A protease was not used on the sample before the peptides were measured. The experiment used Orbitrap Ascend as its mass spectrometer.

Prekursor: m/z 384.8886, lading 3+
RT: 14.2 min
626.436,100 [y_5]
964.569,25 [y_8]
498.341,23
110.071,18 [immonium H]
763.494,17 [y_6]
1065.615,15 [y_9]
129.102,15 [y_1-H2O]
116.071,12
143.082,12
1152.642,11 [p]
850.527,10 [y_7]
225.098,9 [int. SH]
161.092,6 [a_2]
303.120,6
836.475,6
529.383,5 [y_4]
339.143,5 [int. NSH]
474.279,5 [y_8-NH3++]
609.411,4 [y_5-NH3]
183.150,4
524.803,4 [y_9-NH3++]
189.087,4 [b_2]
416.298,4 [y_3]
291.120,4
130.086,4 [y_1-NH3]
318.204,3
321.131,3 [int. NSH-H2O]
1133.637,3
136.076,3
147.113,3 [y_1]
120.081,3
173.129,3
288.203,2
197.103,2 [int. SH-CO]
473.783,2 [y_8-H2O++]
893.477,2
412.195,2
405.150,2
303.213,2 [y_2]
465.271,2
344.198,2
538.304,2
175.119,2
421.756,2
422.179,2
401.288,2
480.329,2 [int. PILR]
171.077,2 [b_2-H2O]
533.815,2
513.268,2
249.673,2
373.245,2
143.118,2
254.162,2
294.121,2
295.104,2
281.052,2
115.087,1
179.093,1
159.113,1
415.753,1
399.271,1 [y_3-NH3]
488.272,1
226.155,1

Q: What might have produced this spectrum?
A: STNSHPILRK (almost certain, 99%)

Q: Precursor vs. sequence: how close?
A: With a calculated m/z of 384.8876, the error comes to +2.5 ppm.